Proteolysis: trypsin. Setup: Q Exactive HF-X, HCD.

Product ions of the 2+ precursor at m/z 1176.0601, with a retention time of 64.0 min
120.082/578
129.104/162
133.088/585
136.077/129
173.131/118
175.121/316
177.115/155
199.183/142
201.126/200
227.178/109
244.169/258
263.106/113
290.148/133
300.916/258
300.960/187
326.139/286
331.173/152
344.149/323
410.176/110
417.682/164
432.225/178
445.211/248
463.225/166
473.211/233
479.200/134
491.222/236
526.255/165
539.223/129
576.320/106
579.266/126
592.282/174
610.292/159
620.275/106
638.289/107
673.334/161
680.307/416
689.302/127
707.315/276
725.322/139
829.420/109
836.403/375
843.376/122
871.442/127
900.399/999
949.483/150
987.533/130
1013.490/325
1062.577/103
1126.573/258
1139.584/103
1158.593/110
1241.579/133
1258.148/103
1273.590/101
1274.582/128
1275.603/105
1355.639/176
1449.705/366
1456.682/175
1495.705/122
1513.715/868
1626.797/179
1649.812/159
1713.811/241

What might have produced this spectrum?
EVDFFSIGTNDLIGYTM[+15.9949]AADR (99%)

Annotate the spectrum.
120.082 (immonium F), 136.077 (immonium Y), 175.121 (y1), 199.183 (internal LI-CO), 201.126 (a2), 227.178 (internal LI), 263.106 (internal DF), 290.148 (y2), 326.139 (b3-H2O), 344.149 (b3), 410.176 (internal DFF), 432.225 (y4), 463.225 (a4), 473.211 (b4-H2O), 491.222 (b4), 579.266 (y5), 610.292 (a5), 620.275 (b5-H2O), 638.289 (b5), 680.307 (y6), 707.315 (b6-H2O), 725.322 (b6), 836.403 (y8-CH4SO), 843.376 (y7), 900.399 (y8), 949.483 (y9-CH4SO), 1013.490 (y9), 1126.573 (y10), 1241.579 (y11), 1355.639 (y12), 1449.705 (y14-CH4SO), 1456.682 (y13), 1495.705 (y14-H2O), 1513.715 (y14), 1626.797 (y15), 1713.811 (y16)

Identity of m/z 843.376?
For m/z 843.376, the assignment is y7: the last 7 residues (YTMAADR), charge 1+.